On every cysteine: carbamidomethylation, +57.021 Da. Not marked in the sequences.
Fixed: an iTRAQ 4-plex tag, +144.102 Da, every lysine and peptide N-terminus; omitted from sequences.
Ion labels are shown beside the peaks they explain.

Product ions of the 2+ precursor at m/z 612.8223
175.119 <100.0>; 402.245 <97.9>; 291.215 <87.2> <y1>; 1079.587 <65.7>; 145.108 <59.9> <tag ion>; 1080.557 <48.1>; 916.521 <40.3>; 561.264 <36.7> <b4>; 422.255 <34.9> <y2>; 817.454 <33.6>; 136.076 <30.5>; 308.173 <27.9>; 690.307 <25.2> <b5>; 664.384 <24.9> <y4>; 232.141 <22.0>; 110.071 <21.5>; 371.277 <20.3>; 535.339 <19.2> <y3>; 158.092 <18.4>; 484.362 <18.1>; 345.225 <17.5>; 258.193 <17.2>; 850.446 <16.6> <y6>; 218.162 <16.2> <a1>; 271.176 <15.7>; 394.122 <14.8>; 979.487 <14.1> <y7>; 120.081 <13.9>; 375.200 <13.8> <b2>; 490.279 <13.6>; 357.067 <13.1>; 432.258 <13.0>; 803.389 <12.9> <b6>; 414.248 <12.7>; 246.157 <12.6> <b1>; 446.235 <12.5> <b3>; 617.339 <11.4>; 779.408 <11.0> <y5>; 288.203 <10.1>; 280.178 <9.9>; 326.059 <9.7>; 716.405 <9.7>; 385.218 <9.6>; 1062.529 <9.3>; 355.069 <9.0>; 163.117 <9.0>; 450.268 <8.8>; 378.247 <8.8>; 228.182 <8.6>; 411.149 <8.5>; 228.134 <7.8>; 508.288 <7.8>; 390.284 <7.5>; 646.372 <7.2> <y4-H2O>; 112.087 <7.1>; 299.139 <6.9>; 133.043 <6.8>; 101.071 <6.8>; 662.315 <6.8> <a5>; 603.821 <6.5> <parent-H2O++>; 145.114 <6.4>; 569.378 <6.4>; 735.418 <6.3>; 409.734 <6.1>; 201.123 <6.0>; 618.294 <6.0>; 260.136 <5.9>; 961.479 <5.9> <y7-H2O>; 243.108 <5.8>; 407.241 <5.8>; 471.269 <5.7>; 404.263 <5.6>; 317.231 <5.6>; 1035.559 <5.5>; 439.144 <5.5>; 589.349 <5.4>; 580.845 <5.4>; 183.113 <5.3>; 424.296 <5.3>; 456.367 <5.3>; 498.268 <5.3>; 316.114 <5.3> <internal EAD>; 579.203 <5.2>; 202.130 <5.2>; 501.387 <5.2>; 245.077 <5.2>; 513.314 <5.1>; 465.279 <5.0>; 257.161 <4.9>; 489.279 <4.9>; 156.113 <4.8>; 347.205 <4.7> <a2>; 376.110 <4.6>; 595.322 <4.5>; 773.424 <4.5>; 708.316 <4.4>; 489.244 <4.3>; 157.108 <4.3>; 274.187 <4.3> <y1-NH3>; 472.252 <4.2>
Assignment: TEADELMK
Probability correct: 99%
Also possible: none
Elemental formula: C46[13C]6H89N11[15N]2O18S
Monoisotopic mass: 1223.6311 Da
Explained intensity: 30%
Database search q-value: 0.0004
Taxon: Mus musculus
Observed mass: 1223.630 Da

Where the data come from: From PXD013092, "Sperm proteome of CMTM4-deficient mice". Material from Mus musculus was analysed. Recorded for this sample: material: sperm; itraq mix: Cmtm4 knockout and wild type. The protein sample was treated with trypsin for digestion. Spectra from Q Exactive.